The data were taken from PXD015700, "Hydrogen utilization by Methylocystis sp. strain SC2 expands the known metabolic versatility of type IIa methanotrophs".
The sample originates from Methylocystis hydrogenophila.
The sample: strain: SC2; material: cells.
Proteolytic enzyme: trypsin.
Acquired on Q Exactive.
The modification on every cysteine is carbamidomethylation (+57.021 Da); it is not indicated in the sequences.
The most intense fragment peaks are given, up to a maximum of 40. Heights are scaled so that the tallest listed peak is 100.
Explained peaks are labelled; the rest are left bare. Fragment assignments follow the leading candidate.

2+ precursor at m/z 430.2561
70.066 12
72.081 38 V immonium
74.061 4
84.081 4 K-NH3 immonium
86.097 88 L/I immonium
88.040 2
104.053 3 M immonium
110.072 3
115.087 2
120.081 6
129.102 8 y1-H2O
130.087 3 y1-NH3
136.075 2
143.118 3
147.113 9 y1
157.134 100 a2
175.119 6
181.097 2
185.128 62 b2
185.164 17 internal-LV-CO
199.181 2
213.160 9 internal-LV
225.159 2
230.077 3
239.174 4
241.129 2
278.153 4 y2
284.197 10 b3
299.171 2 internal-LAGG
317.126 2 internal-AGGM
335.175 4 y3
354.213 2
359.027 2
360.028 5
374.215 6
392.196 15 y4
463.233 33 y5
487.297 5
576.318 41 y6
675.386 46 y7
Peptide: ALVLAGGMK - 0.99
Chemical formula: C38H70N10O10S
Monoisotopic mass: 858.4997 Da
Precursor mass error: -2.4 ppm
Cleavages seen: 7 of 8